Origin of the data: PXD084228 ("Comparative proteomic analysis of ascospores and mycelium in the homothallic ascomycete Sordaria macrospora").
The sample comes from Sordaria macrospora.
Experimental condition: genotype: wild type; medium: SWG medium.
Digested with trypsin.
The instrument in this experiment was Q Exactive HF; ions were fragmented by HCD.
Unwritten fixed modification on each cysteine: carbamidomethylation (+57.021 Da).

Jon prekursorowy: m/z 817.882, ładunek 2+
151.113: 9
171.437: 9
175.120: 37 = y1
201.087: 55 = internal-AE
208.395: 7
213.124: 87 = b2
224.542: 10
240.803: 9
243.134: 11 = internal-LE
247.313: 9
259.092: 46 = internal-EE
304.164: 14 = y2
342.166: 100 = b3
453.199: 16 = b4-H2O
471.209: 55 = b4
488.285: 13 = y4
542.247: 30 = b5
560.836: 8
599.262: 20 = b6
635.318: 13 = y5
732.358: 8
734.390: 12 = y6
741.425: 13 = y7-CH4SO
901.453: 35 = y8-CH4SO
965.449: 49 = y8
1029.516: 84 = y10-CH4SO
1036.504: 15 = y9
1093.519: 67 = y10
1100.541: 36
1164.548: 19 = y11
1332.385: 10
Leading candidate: (+27.99)-IAEEAGACAVM(+15.99)ALER (very likely)
Modifications: formylation on the N-terminus and oxidation on M11; Monoisotopic mass: 1633.7440 Da; Bonds covered: 11 of 14; Protein's organism: Sordaria macrospora